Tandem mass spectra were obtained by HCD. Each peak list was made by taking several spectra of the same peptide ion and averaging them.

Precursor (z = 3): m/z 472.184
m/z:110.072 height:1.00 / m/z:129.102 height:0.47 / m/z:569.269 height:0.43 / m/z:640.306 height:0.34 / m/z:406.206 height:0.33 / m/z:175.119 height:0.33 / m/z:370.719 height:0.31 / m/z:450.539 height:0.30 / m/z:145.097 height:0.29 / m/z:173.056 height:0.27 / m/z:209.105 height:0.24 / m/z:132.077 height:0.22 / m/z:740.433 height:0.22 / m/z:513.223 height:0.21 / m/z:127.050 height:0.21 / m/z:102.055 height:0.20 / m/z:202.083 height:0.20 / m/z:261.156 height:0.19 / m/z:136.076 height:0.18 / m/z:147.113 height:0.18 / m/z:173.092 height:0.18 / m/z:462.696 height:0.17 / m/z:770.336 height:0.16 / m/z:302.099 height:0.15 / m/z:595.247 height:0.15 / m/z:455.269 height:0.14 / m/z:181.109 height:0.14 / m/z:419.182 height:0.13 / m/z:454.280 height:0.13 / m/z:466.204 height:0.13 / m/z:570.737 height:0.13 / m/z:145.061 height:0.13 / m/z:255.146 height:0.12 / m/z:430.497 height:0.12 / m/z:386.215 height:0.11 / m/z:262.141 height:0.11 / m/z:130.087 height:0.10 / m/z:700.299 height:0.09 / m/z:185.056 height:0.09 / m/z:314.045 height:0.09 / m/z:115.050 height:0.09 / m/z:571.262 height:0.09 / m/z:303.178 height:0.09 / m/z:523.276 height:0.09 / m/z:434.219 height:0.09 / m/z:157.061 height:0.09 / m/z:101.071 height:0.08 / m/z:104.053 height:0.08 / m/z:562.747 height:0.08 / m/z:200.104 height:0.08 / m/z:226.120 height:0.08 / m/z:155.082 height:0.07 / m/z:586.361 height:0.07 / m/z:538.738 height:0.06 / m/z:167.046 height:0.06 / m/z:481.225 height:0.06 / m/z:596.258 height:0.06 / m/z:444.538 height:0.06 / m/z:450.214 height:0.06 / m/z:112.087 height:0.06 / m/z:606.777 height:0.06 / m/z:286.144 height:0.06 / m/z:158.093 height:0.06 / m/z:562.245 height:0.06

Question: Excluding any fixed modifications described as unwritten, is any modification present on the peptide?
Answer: Yes, the following: carbamidomethylation on C2 and oxidation on M8.

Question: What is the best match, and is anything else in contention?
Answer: NC[+57.0215]DTSHYM[+15.9949]ENK (prob. 0.99)

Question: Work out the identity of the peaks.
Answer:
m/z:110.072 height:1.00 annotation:immonium H / m/z:129.102 height:0.47 annotation:y_1-18 / m/z:569.269 height:0.43 annotation:none / m/z:640.306 height:0.34 annotation:none / m/z:406.206 height:0.33 annotation:none / m/z:175.119 height:0.33 annotation:none / m/z:370.719 height:0.31 annotation:none / m/z:450.539 height:0.30 annotation:none / m/z:145.097 height:0.29 annotation:none / m/z:173.056 height:0.27 annotation:none / m/z:209.105 height:0.24 annotation:none / m/z:132.077 height:0.22 annotation:none / m/z:740.433 height:0.22 annotation:none / m/z:513.223 height:0.21 annotation:y_8^2+ / m/z:127.050 height:0.21 annotation:none / m/z:102.055 height:0.20 annotation:immonium E / m/z:202.083 height:0.20 annotation:none / m/z:261.156 height:0.19 annotation:y_2 / m/z:136.076 height:0.18 annotation:immonium Y / m/z:147.113 height:0.18 annotation:y_1 / m/z:173.092 height:0.18 annotation:none / m/z:462.696 height:0.17 annotation:y_7^2+ / m/z:770.336 height:0.16 annotation:none / m/z:302.099 height:0.15 annotation:none / m/z:595.247 height:0.15 annotation:none / m/z:455.269 height:0.14 annotation:none / m/z:181.109 height:0.14 annotation:none / m/z:419.182 height:0.13 annotation:y_6^2+ / m/z:454.280 height:0.13 annotation:none / m/z:466.204 height:0.13 annotation:none / m/z:570.737 height:0.13 annotation:y_9^2+ / m/z:145.061 height:0.13 annotation:none / m/z:255.146 height:0.12 annotation:none / m/z:430.497 height:0.12 annotation:none / m/z:386.215 height:0.11 annotation:none / m/z:262.141 height:0.11 annotation:none / m/z:130.087 height:0.10 annotation:y_1-17 / m/z:700.299 height:0.09 annotation:y_5 / m/z:185.056 height:0.09 annotation:none / m/z:314.045 height:0.09 annotation:none / m/z:115.050 height:0.09 annotation:none / m/z:571.262 height:0.09 annotation:none / m/z:303.178 height:0.09 annotation:none / m/z:523.276 height:0.09 annotation:none / m/z:434.219 height:0.09 annotation:none / m/z:157.061 height:0.09 annotation:none / m/z:101.071 height:0.08 annotation:none / m/z:104.053 height:0.08 annotation:immonium M / m/z:562.747 height:0.08 annotation:none / m/z:200.104 height:0.08 annotation:none / m/z:226.120 height:0.08 annotation:none / m/z:155.082 height:0.07 annotation:none / m/z:586.361 height:0.07 annotation:none / m/z:538.738 height:0.06 annotation:y_9-64^2+ / m/z:167.046 height:0.06 annotation:none / m/z:481.225 height:0.06 annotation:y_8-64^2+ / m/z:596.258 height:0.06 annotation:none / m/z:444.538 height:0.06 annotation:none / m/z:450.214 height:0.06 annotation:none / m/z:112.087 height:0.06 annotation:none / m/z:606.777 height:0.06 annotation:none / m/z:286.144 height:0.06 annotation:none / m/z:158.093 height:0.06 annotation:none / m/z:562.245 height:0.06 annotation:none

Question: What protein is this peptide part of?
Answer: D-amino acid dehydrogenase (dadA, P0A6J5), residues 95 to 105.